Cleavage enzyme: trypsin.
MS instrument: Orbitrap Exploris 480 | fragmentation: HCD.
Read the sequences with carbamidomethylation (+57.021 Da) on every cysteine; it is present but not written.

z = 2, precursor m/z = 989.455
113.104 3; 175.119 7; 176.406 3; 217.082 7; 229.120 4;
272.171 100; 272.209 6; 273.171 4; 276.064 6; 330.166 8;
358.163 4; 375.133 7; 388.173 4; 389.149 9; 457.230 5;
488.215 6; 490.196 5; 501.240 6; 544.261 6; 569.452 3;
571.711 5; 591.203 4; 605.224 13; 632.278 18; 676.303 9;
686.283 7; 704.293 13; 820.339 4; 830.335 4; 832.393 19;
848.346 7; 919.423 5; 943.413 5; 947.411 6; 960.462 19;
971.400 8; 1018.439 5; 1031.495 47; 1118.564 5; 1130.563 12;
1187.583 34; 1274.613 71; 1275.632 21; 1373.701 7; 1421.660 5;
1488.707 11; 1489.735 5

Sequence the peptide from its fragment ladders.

Since the precursor at m/z 989.455 has charge 2+, its neutral mass is 1976.895 Da.

From a start of water plus a proton (19.018), the y ions read from the C-terminal end:
y1 175.119: +156.101 = R
y2 272.171: +97.052 = P
y4 501.240: +229.069 = a gap that fits D + N (order open)
y5 632.278: +131.038 = M
y7 832.393: +200.115 = a gap that fits L/I + S, or T + V (order open)
y8 960.462: +128.069 = Q
y9 1031.495: +71.033 = A
y10 1130.563: +99.068 = V
y11 1187.583: +57.020 = G
y12 1274.613: +87.030 = S
y14 1488.707: +214.094 = a gap that fits D + V (order open)
Gap from the last y ion to MH+: 489.20 = a stretch of undetermined residues

b ladder (N-terminus first), start = proton (1.007):
b2 217.082: +216.075 = a gap that fits D + T, or E + S (order open)
b3 330.166: +113.084 = L/I
b4 490.196: +160.030 = C(+57.02)
b5 605.224: +115.028 = D
b6 704.293: +99.069 = V
b8 848.346: +144.053 = a gap that fits G + S (order open)
b9 947.411: +99.065 = V
b10 1018.439: +71.028 = A

Together the steps give [216.075 Da]LCDVSGVAQ[200.115 Da]M[229.069 Da]PR, with each open stretch written as its mass. I and L are not distinguished.

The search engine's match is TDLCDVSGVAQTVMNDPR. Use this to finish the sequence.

TD weighs 216.075, for the gap of 216.075.
TV weighs 200.116, for the gap of 200.115.
ND weighs 229.070, for the gap of 229.069.
The peptide's calculated mass is 1976.893 Da.

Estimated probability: 99%
Fragment ions: 272.171 = y2; 1274.613 = y12; 1031.495 = y9; 1187.583 = y11; 832.393 = y7; 960.462 = y8; 632.278 = y5; 704.293 = b6; 605.224 = b5; 1130.563 = y10; 1488.707 = y14; 389.149 = internal DLC; 330.166 = b3; 848.346 = b8; 375.133 = internal CDV; 217.082 = b2; 686.283 = b6-H2O; 175.119 = y1; 501.240 = y4; 488.215 = internal LCDV; 947.411 = b9; 276.064 = internal CD; 490.196 = b4; 919.423 = a9; 1018.439 = b10; 830.335 = b8-H2O; 229.120 = internal DL